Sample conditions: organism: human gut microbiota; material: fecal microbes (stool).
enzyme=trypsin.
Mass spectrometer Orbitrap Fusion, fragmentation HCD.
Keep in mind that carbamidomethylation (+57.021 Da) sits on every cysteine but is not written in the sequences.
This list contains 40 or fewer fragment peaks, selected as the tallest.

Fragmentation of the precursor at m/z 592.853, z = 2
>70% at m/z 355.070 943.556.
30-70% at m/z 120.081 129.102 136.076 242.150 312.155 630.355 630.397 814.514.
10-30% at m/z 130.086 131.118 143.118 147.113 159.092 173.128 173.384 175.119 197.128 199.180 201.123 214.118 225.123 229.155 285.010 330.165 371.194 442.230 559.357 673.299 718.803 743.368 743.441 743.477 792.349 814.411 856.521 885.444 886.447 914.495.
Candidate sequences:
1. LQEAIAASILR - 99%
PTMs: none
Calculated mass: 1183.6925 Da
Bond coverage: 6 of 10
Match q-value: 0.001
Residues the ladder does not order: L1-Q2, A7-L10
Assignments:
- 943.556: y9+
- 242.150: b2+
- 630.397: y6+
- 814.514: y8+
- 175.119: y1+
- 559.357: y5+
- 225.123: b2-NH3+
- 743.477: y7+
- 442.230: b4+
- 371.194: b3+